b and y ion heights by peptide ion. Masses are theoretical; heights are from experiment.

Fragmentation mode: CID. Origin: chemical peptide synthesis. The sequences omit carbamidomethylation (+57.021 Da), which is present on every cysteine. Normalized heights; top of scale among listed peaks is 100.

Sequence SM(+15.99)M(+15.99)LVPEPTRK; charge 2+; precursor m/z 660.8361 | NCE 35
235.075 3 b2
303.214 1 y2
315.682 1 y5 2+
364.208 1 y6 2+
382.110 6 b3
404.262 1 y3
470.285 1 y8 2+
495.194 14 b4
501.314 16 y4
543.802 5 y9 2+
587.783 3 b10 2+
594.263 26 b5
617.320 5 y10 2+
630.357 15 y5
691.315 1 b6
727.410 100 y6
820.358 3 b7
826.478 12 y7
917.411 1 b8
939.562 4 y8
1018.458 1 b9
1086.598 3 y9
1174.559 3 b10

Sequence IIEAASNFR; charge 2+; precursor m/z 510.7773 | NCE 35
175.119 2 y1
227.175 25 b2
262.135 1 y4 2+
297.653 1 y5 2+
322.187 7 y2
333.172 1 y6 2+
356.218 11 b3
397.693 5 y7 2+
427.255 11 b4
436.230 7 y3
454.235 7 y8 2+
498.292 19 b5
523.262 26 y4
585.324 4 b6
594.299 23 y5
665.337 29 y6
699.367 3 b7
794.379 100 y7
846.436 1 b8
907.463 2 y8

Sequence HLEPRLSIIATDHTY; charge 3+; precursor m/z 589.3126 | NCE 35
182.081 26 y1
239.126 3 b4 2+
251.150 28 b2
268.111 2 y4 2+
283.129 14 y2
317.177 2 b5 2+
354.153 2 y6 2+
373.719 3 b6 2+
380.193 24 b3
417.235 6 b7 2+
420.188 8 y3
467.237 16 y8 2+
473.777 13 b8 2+
477.246 7 b4
510.753 100 y9 2+
530.319 26 b9 2+
535.215 28 y4
565.838 50 b10 2+
567.295 47 y10 2+
616.362 54 b11 2+
633.347 5 b5
636.262 9 y5
645.346 6 y11 2+
673.875 73 b12 2+
693.872 76 y12 2+
707.299 16 y6
742.404 31 b13 2+
746.431 9 b6
758.394 33 y13 2+
792.928 13 b14 2+
814.936 19 y14 2+
820.384 6 y7
833.463 5 b7
933.468 5 y8
946.547 5 b8
1020.500 4 y9
1059.631 1 b9
1130.668 1 b10
1133.584 1 y10
1231.716 1 b11
1346.743 4 b12

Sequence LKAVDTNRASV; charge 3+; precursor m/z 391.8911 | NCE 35
118.086 6 y1
157.115 1 b3 2+
205.118 11 y2
242.186 4 b2
264.163 7 b5 2+
273.653 2 y5 2+
276.155 4 y3
313.223 1 b3
314.687 13 b6 2+
324.177 15 y6 2+
371.708 7 b7 2+
381.691 5 y7 2+
412.292 4 b4
431.225 1 y8 2+
432.257 9 y4
449.759 14 b8 2+
466.743 4 y9 2+
485.277 27 b9 2+
527.319 8 b5
528.793 100 b10 2+
530.791 6 y10 2+
546.299 13 y5
628.366 2 b6
647.347 3 y6
742.409 1 b7
762.374 1 y7

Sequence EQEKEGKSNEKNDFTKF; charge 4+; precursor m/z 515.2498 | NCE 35
166.086 9 y1
198.118 1 y3 2+
258.108 2 b2
258.127 2 b4 2+
271.652 1 y4 2+
277.140 1 b7 3+
294.181 4 y2
300.492 1 y7 3+
306.151 1 b8 3+
329.166 1 y5 2+
351.159 1 b6 2+
381.521 1 y9 3+
386.187 9 y6 2+
387.151 2 b3
387.179 2 b10 3+
395.229 9 y3
410.531 3 y10 3+
415.206 1 b7 2+
429.877 1 b11 3+
450.235 7 y7 2+
453.230 2 y11 3+
458.722 2 b8 2+
467.892 3 b12 3+
472.237 100 y12 3+
542.297 20 y4
555.257 2 b14 3+
557.949 38 y14 3+
580.265 4 b10 2+
588.939 4 b15 3+
600.964 12 y15 3+
615.293 18 y10 2+
631.638 27 b16 3+
643.650 1 y16 3+
644.289 13 b5
644.312 13 b11 2+
657.324 11 y5
679.341 1 y11 2+
701.310 4 b6
701.334 4 b12 2+
707.852 1 y12 2+
758.847 1 b13 2+
771.367 12 y6
772.373 8 y13 2+
829.405 1 b7
832.382 1 b14 2+
836.420 1 y14 2+
882.905 1 b15 2+
899.462 1 y7
916.437 1 b8
964.971 1 y16 2+
1028.505 1 y8
1030.480 1 b9
1142.548 1 y9
1229.580 1 y10

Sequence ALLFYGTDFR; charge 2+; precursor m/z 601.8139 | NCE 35
175.119 4 y1
185.128 12 b2
298.145 34 y5 2+
298.213 34 b3
322.187 35 y2
437.214 40 y3
445.281 27 b4
453.211 12 y7 2+
509.753 30 y8 2+
538.262 14 y4
566.295 15 y9 2+
595.283 62 y5
608.344 6 b5
665.366 8 b6
758.347 100 y6
766.413 4 b7
881.440 22 b8
905.415 100 y7
1018.499 29 y8
1028.509 4 b9

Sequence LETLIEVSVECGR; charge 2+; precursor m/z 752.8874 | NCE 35
232.140 2 y2
243.134 4 b2
344.182 7 b3
354.161 2 y6 2+
392.171 22 y3
457.266 13 b4
468.216 1 y8 2+
521.214 54 y4
524.758 4 y9 2+
570.350 17 b5
581.300 3 y10 2+
620.282 41 y5
631.824 9 y11 2+
696.345 6 y12 2+
699.392 28 b6
707.314 100 y6
798.461 30 b7
806.383 47 y7
885.493 16 b8
935.425 84 y8
984.561 11 b9
1048.509 34 y9
1113.604 10 b10
1161.593 7 y10
1262.641 9 y11
1273.634 5 b11
1330.656 2 b12
1391.683 1 y12

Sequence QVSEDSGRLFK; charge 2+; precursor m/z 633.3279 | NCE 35
228.134 12 b2
294.181 13 y2
310.698 1 y5 2+
315.166 3 b3
354.214 13 y6 2+
407.265 15 y3
411.727 9 y7 2+
430.199 2 b8 2+
444.209 5 b4
476.248 6 y8 2+
486.741 13 b9 2+
519.764 71 y9 2+
559.236 23 b5
560.275 76 b10 2+
563.366 4 y4
569.299 30 y10 2+
620.388 11 y5
646.268 1 b6
703.289 2 b7
707.420 100 y6
822.447 37 y7
859.390 7 b8
951.489 13 y8
972.474 10 b9
1038.521 94 y9
1119.543 29 b10
1137.590 7 y10